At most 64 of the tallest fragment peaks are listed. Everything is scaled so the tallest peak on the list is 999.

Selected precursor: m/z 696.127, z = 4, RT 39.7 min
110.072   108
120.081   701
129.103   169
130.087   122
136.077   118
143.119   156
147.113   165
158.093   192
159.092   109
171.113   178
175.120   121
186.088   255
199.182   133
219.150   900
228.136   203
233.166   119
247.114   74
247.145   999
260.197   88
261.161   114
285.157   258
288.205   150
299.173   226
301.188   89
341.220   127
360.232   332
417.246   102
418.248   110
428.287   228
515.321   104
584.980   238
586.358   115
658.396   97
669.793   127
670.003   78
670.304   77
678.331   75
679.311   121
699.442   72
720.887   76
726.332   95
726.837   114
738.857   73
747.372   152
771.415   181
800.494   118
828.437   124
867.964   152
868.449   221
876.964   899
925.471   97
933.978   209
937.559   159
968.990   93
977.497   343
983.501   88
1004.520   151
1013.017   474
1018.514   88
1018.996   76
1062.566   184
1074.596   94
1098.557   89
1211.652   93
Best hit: VFLLNAVASNPNTTQHHHTIASPALK, confident
PTMs: none
Chemical formula: C124H197N37O36
Calculated monoisotopic mass: 2780.4722 Da
Intensity explained: 82%
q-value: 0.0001
Taxon: Saccharomyces cerevisiae
Residues the ladder does not order: V1-F2, L4-A6, T14-Q15, P23-A24
What each peak is: immonium H (110.072); immonium F (120.081); y1-H2O (129.103); y1-NH3 (130.087); internal AV-CO (143.119); y1 (147.113); internal NA-CO (158.093); internal AV (171.113); internal NA (186.088); a2 (219.150); internal LN (228.136); internal FL-CO (233.166); b2 (247.145); y2 (260.197); internal FL (261.161); internal NAV (285.157); internal LNA (299.173); y7-H2O++ (341.220); b3 (360.232); y4 (428.287); y5 (515.321); y16+++ (584.980); y6 (586.358); b6 (658.396); y7 (699.442); y13++ (720.887); y14++ (771.415); y8 (800.494); y15++ (828.437); y16-H2O++ (867.964); y16-NH3++ (868.449); y16++ (876.964); y17-NH3++ (925.471); y17++ (933.978); y9 (937.559); y18-NH3++ (968.990); y18++ (977.497); y19-NH3++ (1004.520); y19++ (1013.017); y20++ (1062.566); y10 (1074.596); b20++ (1098.557); y11 (1211.652)

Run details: The analysed material came from Saccharomyces cerevisiae. Conditions of this sample: material: mitochondria; genotype: fmp40 deletion; method: Orbitrap Exploris 480, DDA positive mode. enzyme=trypsin. Ion dissociation was performed by HCD.